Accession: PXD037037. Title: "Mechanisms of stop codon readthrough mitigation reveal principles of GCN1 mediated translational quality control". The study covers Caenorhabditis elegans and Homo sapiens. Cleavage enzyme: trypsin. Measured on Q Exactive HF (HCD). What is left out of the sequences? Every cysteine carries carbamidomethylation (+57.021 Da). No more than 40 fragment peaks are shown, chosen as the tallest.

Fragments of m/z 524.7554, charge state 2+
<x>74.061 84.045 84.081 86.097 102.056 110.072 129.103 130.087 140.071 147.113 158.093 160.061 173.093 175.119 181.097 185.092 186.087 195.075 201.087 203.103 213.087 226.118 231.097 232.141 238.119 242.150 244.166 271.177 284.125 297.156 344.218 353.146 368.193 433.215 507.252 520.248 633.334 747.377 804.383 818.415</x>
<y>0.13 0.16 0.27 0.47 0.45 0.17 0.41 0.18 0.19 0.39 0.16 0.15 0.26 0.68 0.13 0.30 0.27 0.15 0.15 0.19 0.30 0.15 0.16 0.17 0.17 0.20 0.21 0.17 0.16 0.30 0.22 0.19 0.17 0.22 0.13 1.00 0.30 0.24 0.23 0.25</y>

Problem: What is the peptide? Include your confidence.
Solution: ETANISNSGR, almost certain

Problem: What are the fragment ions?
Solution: 74.061 is imm. T, 84.045 is imm. E-H2O, 86.097 is imm. L/I, 102.056 is a1, 158.093 is y1-NH3, 173.093 is int(TA), 175.119 is y1, 186.087 is int(AN), 203.103 is a2, 213.087 is b2-H2O, 231.097 is b2, 232.141 is y2, 284.125 is b3-H2O, 433.215 is y4, 520.248 is y5, 633.334 is y6, 747.377 is y7, 818.415 is y8

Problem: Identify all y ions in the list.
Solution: y1, y2, y4, y5, y6, y7 and y8.

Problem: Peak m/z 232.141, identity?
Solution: The peak at m/z 232.141 is assigned to y2, which represents the last 2 residues (GR), charge 1+.

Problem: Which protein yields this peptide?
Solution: Structural maintenance of chromosomes protein 4 (smc-4, Q20060, Caenorhabditis elegans), residues 936 to 945.